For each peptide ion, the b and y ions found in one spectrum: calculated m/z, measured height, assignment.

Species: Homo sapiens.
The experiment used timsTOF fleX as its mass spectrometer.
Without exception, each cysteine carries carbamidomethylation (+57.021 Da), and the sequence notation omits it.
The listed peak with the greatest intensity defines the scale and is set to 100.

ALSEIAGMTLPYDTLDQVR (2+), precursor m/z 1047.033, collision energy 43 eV
846.432 15.6 "y7"
874.434 100.0 "b9"
987.518 75.0 "b10"
1009.495 20.3 "y8"
1084.571 17.2 "b11"
1106.548 68.8 "y9"

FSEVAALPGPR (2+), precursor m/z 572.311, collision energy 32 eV
605.293 57.8 "b6"
815.430 32.5 "b8"
872.451 71.1 "b9"
909.515 39.8 "y9"
996.547 100.0 "y10"

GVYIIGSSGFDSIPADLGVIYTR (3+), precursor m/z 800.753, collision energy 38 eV
710.378 70.8 "y13 2+"
777.414 42.5 "b8"
812.422 51.9 "y15 2+"
834.436 27.4 "b9"
927.965 53.8 "y18 2+"
936.515 61.3 "y8"
981.504 58.5 "b10"
984.507 100.0 "y19 2+"
1007.552 89.6 "y9"
1096.531 31.1 "b11"
1104.605 88.7 "y10"
1122.581 44.3 "y21 2+"
1183.563 19.8 "b12"
1217.689 56.6 "y11"

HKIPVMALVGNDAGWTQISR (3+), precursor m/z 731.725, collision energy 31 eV
604.341 24.1 "y5"
847.442 25.9 "y7"
890.528 39.8 "b8"
909.970 72.2 "b17 2+"
918.479 47.2 "y8"
966.512 100.0 "b18 2+"
989.596 25.0 "b9"
1010.028 73.1 "b19 2+"
1033.506 23.1 "y9"
1046.618 12.0 "b10"
1147.549 19.4 "y10"
1160.661 23.1 "b11"
1204.571 42.6 "y11"
1303.639 48.1 "y12"

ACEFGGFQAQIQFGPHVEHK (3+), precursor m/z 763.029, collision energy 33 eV
746.394 13.6 "y6"
833.428 54.3 "y14 2+"
890.450 53.1 "y16 2+"
950.484 67.9 "y8"
963.984 45.7 "y17 2+"
968.393 33.3 "b9"
1028.505 100.0 "y18 2+"
1078.543 100.0 "y9"
1096.452 25.9 "b10"

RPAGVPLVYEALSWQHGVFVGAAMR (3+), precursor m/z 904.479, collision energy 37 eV
815.420 81.2 "y15 2+"
961.473 22.9 "y17 2+"
981.023 87.5 "b18 2+"
1044.541 45.8 "y10"
1082.599 100.0 "b10"

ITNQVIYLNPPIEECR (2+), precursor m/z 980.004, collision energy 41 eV
593.235 13.6 "y4"
803.372 14.2 "y6"
832.456 14.2 "b7"
900.424 7.4 "y7"
945.540 32.1 "b8"
1014.467 100.0 "y8"
1059.583 32.7 "b9"
1127.551 29.0 "y9"

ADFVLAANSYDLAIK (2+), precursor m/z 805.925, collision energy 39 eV
802.409 34.8 "b8"
809.440 43.0 "y7"
889.441 7.4 "b9"
923.483 57.0 "y8"
994.520 100.0 "y9"
1065.557 63.7 "y10"
1178.642 59.3 "y11"

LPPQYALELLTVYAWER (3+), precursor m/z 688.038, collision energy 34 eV
912.483 78.8 "b8"
924.457 100.0 "y7"
926.486 27.8 "y15 2+"
1025.567 34.4 "b9"
1037.542 27.1 "y8"
1138.651 35.8 "b10"
1150.625 33.1 "y9"

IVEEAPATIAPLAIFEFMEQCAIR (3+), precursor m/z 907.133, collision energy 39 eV
647.329 42.8 "y5"
898.447 72.5 "y15 2+"
907.412 13.3 "y7"
924.504 10.2 "b9"
995.541 100.0 "b10"
1005.513 45.9 "y17 2+"
1041.031 35.7 "y18 2+"
1054.481 91.8 "y8"
1089.558 84.7 "y19 2+"
1092.594 28.6 "b11"
1125.077 47.9 "y20 2+"
1183.523 12.2 "y9"
1189.598 62.3 "y21 2+"
1205.678 65.3 "b12"
1276.715 23.5 "b13"
1330.592 57.1 "y10"

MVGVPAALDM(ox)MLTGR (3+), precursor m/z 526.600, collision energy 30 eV
839.375 60.4 "y7"
952.459 100.0 "y8"
1001.479 95.4 "b10"
1023.496 23.3 "y9"
1094.533 60.4 "y10"

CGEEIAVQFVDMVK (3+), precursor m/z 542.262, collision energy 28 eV
660.266 100.0 "b6"
866.444 29.0 "y7"
887.393 60.5 "b8"
965.512 35.5 "y8"
1036.550 13.2 "y9"

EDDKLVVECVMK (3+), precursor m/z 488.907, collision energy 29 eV
360.104 1.8 "b3"
544.750 7.2 "b9 2+"
765.363 2.8 "y6"
864.432 100.0 "y7"
928.462 9.8 "b8"
977.516 50.2 "y8"
1088.493 3.1 "b9"
1105.611 8.3 "y9"